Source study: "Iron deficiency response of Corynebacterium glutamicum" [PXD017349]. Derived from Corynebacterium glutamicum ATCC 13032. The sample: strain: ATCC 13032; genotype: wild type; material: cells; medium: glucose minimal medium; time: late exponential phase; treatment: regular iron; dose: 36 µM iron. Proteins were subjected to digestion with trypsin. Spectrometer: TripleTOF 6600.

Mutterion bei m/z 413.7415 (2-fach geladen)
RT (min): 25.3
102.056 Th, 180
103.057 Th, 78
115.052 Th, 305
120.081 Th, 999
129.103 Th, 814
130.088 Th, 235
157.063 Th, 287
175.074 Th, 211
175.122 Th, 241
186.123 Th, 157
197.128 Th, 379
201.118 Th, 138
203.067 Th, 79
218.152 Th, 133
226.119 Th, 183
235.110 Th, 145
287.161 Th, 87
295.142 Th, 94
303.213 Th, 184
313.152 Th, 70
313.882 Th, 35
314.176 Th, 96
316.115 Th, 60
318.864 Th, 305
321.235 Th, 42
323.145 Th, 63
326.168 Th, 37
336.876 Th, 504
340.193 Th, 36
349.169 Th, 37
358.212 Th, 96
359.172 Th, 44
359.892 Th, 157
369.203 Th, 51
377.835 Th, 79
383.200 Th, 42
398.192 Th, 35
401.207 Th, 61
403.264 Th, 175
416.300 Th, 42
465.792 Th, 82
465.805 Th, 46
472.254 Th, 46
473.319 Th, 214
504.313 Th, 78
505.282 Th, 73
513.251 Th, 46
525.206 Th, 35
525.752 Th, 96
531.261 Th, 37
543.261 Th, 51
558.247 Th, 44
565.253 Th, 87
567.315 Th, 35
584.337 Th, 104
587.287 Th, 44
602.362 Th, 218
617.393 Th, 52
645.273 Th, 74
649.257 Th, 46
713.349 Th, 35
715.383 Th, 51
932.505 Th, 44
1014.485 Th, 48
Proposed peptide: (-17.03)-QIEGIKR
Certainty: firm, 99%
Calculated mass: 825.4709 Da
Error: -2.9 ppm
Intensity explained: 17%
What each peak is: Imm-E (102.06) | y1+ (175.12) | a2+ (197.13) | y2+ (303.21) | a3+ (326.17) | y3+ (416.30) | y4+ (473.32) | y5+ (602.36)